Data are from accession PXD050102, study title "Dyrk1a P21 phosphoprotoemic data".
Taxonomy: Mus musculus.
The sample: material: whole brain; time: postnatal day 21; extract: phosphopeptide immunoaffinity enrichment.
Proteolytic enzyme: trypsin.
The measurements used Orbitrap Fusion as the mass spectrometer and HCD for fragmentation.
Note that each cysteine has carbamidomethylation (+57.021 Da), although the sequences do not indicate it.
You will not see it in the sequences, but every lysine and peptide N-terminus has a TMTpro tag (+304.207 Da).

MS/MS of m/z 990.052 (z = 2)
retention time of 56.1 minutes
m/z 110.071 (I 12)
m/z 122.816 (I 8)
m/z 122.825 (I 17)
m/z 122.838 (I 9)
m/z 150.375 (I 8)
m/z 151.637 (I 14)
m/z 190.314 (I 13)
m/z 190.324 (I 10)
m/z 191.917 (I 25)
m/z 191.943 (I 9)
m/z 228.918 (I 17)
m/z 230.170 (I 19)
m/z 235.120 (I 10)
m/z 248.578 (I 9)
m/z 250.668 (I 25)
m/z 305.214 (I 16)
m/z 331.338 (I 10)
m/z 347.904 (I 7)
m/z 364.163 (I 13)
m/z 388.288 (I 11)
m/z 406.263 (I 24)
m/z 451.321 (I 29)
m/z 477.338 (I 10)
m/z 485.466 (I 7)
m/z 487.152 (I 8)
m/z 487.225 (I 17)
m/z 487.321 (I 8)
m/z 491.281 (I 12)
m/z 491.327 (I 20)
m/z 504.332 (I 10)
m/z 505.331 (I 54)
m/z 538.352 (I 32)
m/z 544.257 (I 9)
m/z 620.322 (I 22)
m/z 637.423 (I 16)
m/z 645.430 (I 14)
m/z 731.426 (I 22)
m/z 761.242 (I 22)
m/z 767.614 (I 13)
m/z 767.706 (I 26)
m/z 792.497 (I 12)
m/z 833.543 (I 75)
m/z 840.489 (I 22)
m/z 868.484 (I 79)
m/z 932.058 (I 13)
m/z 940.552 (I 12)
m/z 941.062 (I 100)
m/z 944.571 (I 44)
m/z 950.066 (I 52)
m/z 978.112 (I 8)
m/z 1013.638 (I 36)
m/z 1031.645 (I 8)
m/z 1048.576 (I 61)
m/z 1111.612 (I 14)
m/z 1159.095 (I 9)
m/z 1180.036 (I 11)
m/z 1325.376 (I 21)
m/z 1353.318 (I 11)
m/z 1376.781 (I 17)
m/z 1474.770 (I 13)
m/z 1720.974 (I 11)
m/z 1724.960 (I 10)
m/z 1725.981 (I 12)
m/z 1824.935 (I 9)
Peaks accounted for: precursor-H3PO4++ 941.062; b5 868.484; y5 833.543; b7-H3PO4 1048.576; b2 505.331; y7-H3PO4 1013.638; y2 538.352; y1 451.321; b1 406.263; b4 731.426; a5 840.489; y10-H3PO4 1376.781; y3 637.423; intact tag 305.214; y7 1111.612; y10 1474.770; internal PEH 364.163; imm H 110.071; internal HP 235.120; a2 477.338; b2-H2O 487.321
Potential peptides:
1. TVPEHPT[Phospho]PVVSK - near certain
PTMs: phosphorylation on T7
Chemical formula: C74[13C]14H146N17[15N]4O27P
Intensity explained: 51%
Bond coverage: 8 of 11
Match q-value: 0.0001
Protein match: Inward rectifier potassium channel 13 (Kcnj13, P86046)
Observed mass: 1978.089 Da